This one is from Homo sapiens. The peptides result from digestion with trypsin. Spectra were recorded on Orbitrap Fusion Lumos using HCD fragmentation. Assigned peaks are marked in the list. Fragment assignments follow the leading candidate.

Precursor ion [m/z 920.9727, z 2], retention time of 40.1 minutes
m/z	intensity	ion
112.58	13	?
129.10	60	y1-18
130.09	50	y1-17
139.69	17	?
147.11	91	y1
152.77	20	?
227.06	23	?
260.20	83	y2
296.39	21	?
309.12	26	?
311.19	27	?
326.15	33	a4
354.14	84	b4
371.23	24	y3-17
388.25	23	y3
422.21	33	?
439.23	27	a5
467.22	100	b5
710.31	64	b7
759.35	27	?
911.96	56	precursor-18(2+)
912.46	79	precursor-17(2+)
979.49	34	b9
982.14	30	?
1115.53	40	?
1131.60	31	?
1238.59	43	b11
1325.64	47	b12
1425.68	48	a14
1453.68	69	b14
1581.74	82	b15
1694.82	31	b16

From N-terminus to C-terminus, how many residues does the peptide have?
A total of 17 residues.

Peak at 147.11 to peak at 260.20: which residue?
A difference of 113.09 is observed; it matches leucine or isoleucine (L/I), residue mass 113.08.

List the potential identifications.
#1 (-17.03)-QGANINEIRQMSGAQIK - 0.99

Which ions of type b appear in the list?
b4, b5, b7, b9, b11, b12, b14, b15 and b16.

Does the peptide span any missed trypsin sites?
1 left uncut: after R9.